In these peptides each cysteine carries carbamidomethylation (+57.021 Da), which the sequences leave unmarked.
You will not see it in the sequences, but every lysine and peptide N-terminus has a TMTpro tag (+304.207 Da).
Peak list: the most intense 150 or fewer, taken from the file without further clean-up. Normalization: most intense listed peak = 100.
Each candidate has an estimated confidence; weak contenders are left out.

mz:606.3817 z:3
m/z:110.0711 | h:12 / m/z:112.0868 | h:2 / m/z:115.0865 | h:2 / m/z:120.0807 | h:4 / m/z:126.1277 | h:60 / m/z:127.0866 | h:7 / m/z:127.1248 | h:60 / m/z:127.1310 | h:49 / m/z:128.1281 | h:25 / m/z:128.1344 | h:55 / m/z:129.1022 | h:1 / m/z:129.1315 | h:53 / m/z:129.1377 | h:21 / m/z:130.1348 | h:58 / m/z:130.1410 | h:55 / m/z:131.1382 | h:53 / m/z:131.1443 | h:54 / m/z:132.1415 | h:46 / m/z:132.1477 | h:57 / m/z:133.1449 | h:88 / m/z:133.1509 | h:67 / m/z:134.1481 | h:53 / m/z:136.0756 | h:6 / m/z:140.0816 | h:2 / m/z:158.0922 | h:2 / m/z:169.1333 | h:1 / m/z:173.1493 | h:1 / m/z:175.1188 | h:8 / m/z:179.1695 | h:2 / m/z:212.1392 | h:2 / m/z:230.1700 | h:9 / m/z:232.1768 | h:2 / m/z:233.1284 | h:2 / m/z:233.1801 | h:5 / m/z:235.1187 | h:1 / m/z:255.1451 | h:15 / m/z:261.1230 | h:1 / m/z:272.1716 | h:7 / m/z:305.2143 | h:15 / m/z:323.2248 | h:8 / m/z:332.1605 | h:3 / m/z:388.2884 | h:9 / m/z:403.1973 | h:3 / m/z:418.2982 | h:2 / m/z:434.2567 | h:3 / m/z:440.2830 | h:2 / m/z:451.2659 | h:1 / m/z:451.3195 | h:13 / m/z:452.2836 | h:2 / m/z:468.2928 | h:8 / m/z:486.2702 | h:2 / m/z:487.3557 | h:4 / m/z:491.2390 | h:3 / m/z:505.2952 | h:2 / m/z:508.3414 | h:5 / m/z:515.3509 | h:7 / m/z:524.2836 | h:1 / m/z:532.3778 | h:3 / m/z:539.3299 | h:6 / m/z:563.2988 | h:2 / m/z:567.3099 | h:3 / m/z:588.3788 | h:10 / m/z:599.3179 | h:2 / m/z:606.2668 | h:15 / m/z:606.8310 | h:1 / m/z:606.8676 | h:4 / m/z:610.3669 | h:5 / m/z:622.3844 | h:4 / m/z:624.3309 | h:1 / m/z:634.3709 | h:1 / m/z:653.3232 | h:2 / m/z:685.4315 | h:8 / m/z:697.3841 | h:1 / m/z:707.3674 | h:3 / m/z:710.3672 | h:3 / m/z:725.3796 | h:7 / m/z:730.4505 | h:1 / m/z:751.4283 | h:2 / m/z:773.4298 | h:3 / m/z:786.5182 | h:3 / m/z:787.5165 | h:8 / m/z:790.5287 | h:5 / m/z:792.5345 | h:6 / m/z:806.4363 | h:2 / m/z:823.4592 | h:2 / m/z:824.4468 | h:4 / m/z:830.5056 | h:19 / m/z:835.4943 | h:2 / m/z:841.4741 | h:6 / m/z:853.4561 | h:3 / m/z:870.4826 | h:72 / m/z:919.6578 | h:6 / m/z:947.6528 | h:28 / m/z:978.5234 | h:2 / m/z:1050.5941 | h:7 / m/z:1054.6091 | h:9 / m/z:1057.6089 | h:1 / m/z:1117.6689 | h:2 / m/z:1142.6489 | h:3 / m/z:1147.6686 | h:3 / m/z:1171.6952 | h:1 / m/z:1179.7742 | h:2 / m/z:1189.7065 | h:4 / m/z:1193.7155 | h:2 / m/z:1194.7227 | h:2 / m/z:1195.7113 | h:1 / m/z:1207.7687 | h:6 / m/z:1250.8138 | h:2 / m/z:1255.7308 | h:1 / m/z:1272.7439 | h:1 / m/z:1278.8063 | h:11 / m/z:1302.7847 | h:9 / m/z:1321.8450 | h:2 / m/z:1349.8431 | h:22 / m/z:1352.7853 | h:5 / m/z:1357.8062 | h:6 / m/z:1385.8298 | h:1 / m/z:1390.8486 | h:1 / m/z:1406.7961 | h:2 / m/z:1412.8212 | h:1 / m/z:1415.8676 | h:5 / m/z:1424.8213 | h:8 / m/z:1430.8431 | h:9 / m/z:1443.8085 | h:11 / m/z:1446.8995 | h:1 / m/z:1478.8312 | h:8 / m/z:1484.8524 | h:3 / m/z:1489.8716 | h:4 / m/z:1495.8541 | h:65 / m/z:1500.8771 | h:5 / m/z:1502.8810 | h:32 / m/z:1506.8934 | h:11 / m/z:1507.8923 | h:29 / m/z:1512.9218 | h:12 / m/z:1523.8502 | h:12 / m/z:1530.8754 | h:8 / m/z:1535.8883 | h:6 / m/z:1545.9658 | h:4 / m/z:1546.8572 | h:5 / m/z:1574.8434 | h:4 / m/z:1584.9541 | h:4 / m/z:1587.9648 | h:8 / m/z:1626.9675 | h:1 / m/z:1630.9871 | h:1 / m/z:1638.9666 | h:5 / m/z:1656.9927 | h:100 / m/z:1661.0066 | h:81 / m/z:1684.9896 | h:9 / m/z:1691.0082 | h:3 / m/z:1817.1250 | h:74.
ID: PLKPYAAPVPR
Estimated confidence: 99%
Close rivals: none in contention
Theoretical neutral mass: 1816.1220 Da; Precursor mass error: +0.7 ppm; Explained intensity: 62%; Bond coverage: 10 of 10; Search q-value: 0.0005; Protein: Misshapen-like kinase 1 (Mink1, F1LP90); Location: 589-599; Taxon: Rattus norvegicus; Residues the ladder does not order: none
Identified fragments: 112.0868 = imm R-NH3, 126.1277 = reporter, 127.1248 = reporter, 127.1310 = reporter, 128.1281 = reporter, 128.1344 = reporter, 129.1315 = reporter, 129.1377 = reporter, 130.1348 = reporter, 130.1410 = reporter, 131.1382 = reporter, 131.1443 = reporter, 132.1415 = reporter, 132.1477 = reporter, 133.1449 = reporter, 133.1509 = reporter, 134.1481 = reporter, 136.0756 = imm Y, 158.0922 = y1-NH3, 175.1188 = y1, 255.1451 = y2-NH3, 272.1716 = y2, 305.2143 = tag ion, 332.1605 = internal PYA, 403.1973 = internal PYAA, 451.2659 = y4-NH3, 468.2928 = y4, 487.3557 = a2, 515.3509 = b2, 539.3299 = y5, 599.3179 = internal PYAAPV, 610.3669 = y6, 773.4298 = y7, 853.4561 = y8-NH3, 870.4826 = y8, 919.6578 = a3, 947.6528 = b3, 1179.7742 = a5, 1207.7687 = b5, 1250.8138 = a6, 1278.8063 = b6, 1302.7847 = y9, 1321.8450 = a7, 1349.8431 = b7, 1415.8676 = y10, 1446.8995 = b8, 1545.9658 = b9, 1817.1250 = parent

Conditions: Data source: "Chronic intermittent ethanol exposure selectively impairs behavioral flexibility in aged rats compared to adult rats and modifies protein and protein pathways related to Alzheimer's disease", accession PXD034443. Species sampled: Rattus norvegicus. Conditions of this sample: material: hippocampus; time: young adult (8 weeks old at start); tmt mix: ethanol gavage and water gavage rats; fraction: 24. The proteins were cleaved with trypsin. What were the spectra measured on? Q Exactive HF.